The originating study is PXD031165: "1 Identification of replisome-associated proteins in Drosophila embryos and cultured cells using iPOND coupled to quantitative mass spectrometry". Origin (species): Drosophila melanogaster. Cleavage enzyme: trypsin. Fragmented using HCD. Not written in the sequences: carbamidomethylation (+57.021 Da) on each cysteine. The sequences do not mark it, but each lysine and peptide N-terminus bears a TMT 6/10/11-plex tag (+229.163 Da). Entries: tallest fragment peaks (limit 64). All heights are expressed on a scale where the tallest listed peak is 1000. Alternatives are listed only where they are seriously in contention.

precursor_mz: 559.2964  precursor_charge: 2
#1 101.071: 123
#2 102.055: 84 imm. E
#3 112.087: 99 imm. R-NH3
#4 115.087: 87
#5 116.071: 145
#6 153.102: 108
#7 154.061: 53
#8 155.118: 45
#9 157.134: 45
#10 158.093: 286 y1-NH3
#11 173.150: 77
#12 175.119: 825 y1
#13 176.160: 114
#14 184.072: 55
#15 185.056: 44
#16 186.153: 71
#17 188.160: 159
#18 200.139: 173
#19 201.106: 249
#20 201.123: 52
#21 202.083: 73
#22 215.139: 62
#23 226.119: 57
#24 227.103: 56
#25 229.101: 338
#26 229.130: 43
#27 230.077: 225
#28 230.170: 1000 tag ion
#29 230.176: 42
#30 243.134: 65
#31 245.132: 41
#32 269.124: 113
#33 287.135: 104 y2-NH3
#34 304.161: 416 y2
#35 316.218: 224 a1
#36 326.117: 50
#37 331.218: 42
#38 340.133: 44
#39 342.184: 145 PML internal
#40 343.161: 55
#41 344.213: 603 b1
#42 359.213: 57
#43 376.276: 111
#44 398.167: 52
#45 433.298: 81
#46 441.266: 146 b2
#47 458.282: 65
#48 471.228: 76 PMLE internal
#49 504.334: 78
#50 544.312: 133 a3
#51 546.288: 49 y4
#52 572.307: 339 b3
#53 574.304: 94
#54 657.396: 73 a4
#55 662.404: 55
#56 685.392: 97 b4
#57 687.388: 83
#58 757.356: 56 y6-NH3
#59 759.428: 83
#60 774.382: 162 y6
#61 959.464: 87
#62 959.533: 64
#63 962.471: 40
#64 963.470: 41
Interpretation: NPMLEER
Probability: 99%
Precursor mass error: -1.6 ppm
Bonds covered: 6 of 6
Precursor neutral mass: 1116.578 Da
Residues whose order the peaks leave open: none